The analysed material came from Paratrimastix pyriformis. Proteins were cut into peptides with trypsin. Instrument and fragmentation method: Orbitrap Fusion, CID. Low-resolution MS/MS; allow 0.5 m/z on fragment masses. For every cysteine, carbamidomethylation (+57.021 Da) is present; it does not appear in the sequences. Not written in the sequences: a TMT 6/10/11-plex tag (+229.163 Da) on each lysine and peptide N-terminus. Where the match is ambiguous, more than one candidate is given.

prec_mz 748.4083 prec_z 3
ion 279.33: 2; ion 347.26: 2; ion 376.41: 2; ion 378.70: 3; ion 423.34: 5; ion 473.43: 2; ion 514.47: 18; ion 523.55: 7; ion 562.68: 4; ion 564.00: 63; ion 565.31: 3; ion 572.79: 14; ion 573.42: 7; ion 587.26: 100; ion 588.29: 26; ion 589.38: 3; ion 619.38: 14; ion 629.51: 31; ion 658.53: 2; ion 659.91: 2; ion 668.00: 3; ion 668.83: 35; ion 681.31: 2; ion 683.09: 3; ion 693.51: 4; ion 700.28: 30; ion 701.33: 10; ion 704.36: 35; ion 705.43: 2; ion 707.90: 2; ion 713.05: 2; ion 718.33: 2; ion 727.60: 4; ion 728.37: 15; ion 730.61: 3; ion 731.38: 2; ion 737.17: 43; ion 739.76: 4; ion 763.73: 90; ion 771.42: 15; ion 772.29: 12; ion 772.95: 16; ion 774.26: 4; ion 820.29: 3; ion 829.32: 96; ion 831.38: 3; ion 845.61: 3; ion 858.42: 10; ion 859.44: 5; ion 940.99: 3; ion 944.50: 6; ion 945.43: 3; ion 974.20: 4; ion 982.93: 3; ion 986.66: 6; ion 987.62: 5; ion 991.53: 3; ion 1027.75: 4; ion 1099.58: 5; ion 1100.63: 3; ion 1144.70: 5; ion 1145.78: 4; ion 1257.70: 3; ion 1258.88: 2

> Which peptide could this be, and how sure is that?
GSVATEAVTVLQSALPEADR
Chance of being right: 0.99

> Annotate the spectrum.
473.43 = b3; 564.00 = b10-H2O 2+; 572.79 = b10 2+; 587.26 = y5; 588.29 = y5 isotope; 629.51 = b11 2+; 693.51 = b12 2+; 700.28 = y6; 701.33 = y6 isotope; 728.37 = b13-H2O 2+ or b13-NH3 2+; 737.17 = b13 2+; 763.73 = b14-H2O 2+; 771.42 = y7; 829.32 = b15 2+; 858.42 = y8; 859.44 = y8 isotope; 944.50 = b8; 945.43 = b8 isotope; 1099.58 = y10; 1100.63 = y10 isotope; 1144.70 = b10; 1145.78 = b10 isotope; 1257.70 = b11; 1258.88 = b11 isotope

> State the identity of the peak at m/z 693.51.
At m/z 693.51: b12 2+, corresponding to the first 12 residues (GSVATEAVTVLQ), charge 2+.

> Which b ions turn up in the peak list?
b3, b8, b10, b11, b12, b13 and b15.